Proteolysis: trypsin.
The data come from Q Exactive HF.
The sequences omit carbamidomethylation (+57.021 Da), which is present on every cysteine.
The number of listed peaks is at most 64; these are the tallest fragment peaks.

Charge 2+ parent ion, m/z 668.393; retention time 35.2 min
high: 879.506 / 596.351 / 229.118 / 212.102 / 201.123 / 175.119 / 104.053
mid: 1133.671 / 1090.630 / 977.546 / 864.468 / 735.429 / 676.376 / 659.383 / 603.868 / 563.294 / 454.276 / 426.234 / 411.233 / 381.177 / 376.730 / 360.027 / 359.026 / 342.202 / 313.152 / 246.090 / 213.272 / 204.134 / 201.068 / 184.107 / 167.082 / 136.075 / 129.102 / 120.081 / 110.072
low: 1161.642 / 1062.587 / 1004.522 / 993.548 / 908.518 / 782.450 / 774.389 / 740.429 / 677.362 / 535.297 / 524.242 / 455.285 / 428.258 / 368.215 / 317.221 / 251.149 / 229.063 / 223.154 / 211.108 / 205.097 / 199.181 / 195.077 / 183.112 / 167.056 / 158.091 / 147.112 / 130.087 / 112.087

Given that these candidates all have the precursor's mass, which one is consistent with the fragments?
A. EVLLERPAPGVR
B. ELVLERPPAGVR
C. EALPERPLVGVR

A fits best. Matched b and y ion counts: 11 for A, 9 for B and 4 for C.

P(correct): 0.99
Marked peaks:
175.119	y1
428.258	y4
596.351	y6
376.730	y7 2+
603.868	y11 2+
229.118	b2
342.202	b3
455.285	b4
740.429	b6
908.518	b8
1062.587	b10
158.091	y1-NH3
411.233	y4-NH3
735.429	y7-NH3
368.215	y7-NH3 2+
864.468	y8-NH3
977.546	y9-NH3
1090.630	y10-NH3
211.108	b2-H2O
201.123	a2
659.383	p-H2O 2+
112.087	R-NH3 immonium